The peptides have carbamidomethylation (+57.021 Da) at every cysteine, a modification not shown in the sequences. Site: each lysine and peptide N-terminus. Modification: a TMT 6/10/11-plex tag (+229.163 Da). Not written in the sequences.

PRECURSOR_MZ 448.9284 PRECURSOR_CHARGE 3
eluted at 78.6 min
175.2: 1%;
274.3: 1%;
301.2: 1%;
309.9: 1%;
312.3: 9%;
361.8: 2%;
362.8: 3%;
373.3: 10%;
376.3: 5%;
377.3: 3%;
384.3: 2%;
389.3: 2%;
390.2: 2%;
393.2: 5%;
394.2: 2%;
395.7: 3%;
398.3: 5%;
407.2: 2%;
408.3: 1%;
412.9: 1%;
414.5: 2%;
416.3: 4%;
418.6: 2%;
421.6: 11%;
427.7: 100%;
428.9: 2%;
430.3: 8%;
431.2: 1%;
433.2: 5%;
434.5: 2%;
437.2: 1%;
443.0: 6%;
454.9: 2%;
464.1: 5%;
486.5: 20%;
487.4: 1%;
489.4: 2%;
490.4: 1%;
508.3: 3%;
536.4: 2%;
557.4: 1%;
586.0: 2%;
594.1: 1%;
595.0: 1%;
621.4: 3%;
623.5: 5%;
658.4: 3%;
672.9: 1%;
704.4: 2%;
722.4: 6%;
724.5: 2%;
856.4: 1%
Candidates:
* M[Oxidation]MLTHLVVR | 0.80
* MM[Oxidation]LTHLVVR | 0.20
These differ only in where the modification sits.
Neutral mass: 1343.763 Da
Ions assigned for the first candidate:
312.3: y5++
361.8: b4++
362.8: y6++
373.3: y3
421.6: b5-H2O++
430.3: b5++
486.5: y4
487.4: y4 isotope
508.3: b2
536.4: b7++
621.4: b3
623.5: y5
722.4: b4
724.5: y6

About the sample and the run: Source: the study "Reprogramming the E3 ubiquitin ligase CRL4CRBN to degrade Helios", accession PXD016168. Species: Homo sapiens. The sample: run type: fraction series; strain: Jurkat; material: cells; health: T-cell acute lymphoblastic leukemia cell line; time: 4 hours; tmt channels: vehicle (DMSO) x3, ALV1 1 µM, ALV2 1 µM; fraction: 20. Digestion protease: trypsin. Setup: Orbitrap Fusion Lumos, CID. The fragment scans are low resolution (about ±0.5 m/z).